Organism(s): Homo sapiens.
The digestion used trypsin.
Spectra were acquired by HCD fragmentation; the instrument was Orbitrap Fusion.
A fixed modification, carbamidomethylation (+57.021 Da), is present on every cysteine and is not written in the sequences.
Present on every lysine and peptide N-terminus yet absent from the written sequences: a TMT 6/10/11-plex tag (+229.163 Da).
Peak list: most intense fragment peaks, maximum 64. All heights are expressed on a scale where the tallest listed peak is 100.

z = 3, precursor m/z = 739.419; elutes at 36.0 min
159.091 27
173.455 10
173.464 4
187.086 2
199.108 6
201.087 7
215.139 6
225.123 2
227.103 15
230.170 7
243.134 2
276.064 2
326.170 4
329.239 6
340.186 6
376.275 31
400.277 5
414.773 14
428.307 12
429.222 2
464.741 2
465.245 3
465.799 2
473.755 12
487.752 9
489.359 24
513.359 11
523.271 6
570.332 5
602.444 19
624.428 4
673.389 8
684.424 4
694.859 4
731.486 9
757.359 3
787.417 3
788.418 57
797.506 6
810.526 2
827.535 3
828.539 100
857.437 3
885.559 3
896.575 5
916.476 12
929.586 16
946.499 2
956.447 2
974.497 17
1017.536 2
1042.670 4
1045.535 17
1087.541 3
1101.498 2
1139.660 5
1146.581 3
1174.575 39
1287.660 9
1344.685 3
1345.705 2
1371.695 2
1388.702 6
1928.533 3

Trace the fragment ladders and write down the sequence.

With m/z 739.419 and charge 3+, the precursor has a neutral mass of 2215.235 Da.

Starting from water plus a proton (19.018), the y series reads from the C-terminus:
y1 376.275: +357.257 = K(+229.16)
y2 489.359: +113.084 = L/I
y3 602.444: +113.085 = L/I
y4 731.486: +129.042 = E
y5 828.539: +97.053 = P
y6 929.586: +101.047 = T
y7 1042.670: +113.084 = L/I
Subtract the last y ion from the whole peptide (MH+): 1173.57 = an unread stretch

b ions: N-terminus first, starting mass one proton (1.007):
b1 329.239: +328.232 = V with the terminal +229.16
b2 400.277: +71.038 = A
b3 513.359: +113.082 = L/I
b4 673.389: +160.030 = C(+57.02)
b5 788.418: +115.029 = a gap consistent with D
b6 974.497: +186.079 = W
b7 1045.535: +71.038 = A
b8 1174.575: +129.040 = E
b9 1287.660: +113.085 = L/I
b10 1388.702: +101.042 = T

These steps get as far as VALC[115.029]WAELTPELLK, leaving the gaps open. L stands for leucine or isoleucine, which have the same mass.

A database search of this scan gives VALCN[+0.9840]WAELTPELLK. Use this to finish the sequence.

N[+0.9840] weighs 115.027, for the gap of 115.029.
Calculated mass 2215.233 Da; observed 2215.235 Da.

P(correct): 0.99
Peaks accounted for:
y1	376.275
y2	489.359
y3	602.444
y4	731.486
y5	828.539
y5++	414.773
y6	929.586
y7	1042.670
b1	329.239
b2	400.277
b3	513.359
b4	673.389
b5	788.418
b6	974.497
b7	1045.535
b8	1174.575
b9	1287.660
b10	1388.702
y5-H2O	810.526
a6	946.499
a7	1017.536
a8	1146.581
int. TP	199.108
int. AE	201.087
int. LT	215.139
int. EL-H2O	225.123
int. PE	227.103
int. EL	243.134
int. CN[+0.9840]	276.064
int. PEL	340.186
immonium W	159.091
cleaved tag	230.170